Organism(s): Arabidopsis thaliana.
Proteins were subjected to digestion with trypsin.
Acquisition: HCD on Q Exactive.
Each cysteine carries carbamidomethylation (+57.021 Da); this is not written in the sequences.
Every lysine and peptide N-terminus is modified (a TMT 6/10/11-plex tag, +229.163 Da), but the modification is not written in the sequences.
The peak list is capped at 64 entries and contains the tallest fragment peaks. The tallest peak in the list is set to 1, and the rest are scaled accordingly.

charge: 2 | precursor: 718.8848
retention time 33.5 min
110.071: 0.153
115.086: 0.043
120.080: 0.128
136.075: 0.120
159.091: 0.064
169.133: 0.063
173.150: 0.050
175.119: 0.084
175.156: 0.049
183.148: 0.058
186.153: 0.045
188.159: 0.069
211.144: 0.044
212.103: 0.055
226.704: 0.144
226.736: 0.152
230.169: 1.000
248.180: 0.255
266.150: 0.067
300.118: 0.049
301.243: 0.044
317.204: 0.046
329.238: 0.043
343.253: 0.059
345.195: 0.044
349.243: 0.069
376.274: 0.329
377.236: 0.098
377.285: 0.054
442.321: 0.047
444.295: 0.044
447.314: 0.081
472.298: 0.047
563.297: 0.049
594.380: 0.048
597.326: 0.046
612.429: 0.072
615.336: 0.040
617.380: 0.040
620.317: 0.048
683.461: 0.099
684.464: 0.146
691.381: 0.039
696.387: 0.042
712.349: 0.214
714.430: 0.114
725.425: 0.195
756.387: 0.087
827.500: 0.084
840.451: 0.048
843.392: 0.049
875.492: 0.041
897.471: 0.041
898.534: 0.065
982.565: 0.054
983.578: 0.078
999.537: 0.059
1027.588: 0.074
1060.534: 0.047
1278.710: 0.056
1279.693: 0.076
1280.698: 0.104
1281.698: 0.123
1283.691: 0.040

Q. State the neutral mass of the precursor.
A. 1435.755 Da, found by subtracting 1.00728 from the m/z and multiplying the difference by 2.

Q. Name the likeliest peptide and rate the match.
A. FYGN[+0.9840]MFAK (near certain, 99%)

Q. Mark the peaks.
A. 120.080 imm F, 136.075 imm Y, 230.169 tag ion, 349.243 a1, 376.274 y1, 377.236 b1, 447.314 y2, 594.380 y3, 597.326 b3, 712.349 b4, 725.425 y4, 840.451 y5, 843.392 b5, 897.471 y6, 1060.534 y7

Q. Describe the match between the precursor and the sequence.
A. Calc. m/z 718.8861, error -1.7 ppm.

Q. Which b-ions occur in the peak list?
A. b1, b3, b4 and b5.